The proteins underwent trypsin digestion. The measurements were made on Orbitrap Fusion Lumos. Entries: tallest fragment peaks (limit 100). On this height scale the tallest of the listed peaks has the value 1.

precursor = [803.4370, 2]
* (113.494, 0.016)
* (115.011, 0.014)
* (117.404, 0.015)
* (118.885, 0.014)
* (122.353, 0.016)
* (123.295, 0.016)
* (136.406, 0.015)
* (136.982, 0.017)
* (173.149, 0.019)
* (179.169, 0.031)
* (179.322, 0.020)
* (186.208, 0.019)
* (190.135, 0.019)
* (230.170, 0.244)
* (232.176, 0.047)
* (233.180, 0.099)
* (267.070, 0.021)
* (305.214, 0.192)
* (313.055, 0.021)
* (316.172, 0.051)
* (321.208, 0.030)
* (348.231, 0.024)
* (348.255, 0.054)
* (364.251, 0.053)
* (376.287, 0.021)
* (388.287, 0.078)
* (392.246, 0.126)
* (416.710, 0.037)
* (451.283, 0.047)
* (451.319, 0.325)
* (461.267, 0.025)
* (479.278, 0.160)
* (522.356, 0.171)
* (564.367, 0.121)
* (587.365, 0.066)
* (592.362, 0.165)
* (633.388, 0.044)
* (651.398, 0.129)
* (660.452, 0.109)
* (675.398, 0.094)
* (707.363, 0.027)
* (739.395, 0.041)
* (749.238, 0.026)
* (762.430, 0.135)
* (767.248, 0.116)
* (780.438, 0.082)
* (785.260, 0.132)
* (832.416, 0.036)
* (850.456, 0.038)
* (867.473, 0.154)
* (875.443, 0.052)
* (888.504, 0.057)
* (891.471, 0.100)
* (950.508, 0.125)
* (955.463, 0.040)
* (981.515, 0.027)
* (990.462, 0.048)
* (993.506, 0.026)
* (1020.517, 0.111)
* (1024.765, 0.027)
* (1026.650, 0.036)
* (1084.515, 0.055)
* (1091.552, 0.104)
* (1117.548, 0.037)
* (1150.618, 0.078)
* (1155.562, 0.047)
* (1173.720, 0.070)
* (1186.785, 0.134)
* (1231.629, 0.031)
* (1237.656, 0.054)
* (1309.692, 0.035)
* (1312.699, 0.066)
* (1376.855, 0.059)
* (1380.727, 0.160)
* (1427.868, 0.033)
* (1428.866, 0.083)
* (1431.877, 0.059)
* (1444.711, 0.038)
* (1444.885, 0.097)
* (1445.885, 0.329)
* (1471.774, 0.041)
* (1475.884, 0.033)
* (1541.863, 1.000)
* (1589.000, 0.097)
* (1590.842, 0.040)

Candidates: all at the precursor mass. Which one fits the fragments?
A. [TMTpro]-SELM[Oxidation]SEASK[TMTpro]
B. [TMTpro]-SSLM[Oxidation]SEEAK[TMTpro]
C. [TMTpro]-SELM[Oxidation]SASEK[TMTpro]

Option B: [TMTpro]-SSLM[Oxidation]SEEAK[TMTpro].

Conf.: 99%
Annotation: y1 = 451.319; y2 = 522.356; y3 = 651.398; y4 = 780.438; y5 = 867.473; b1 = 392.246; b2 = 479.278; b3 = 592.362; b4 = 739.395; b6 = 955.463; b7 = 1084.515; y3-H2O = 633.388; y4-H2O = 762.430; y6-CH4SO = 950.508; y8-CH4SO = 1150.618; b2-H2O = 461.267; b4-CH4SO = 675.398; b6-CH4SO = 891.471; b7-CH4SO = 1020.517; b8-CH4SO = 1091.552; a1 = 364.251; a2 = 451.283; a3 = 564.367; whole tag = 305.214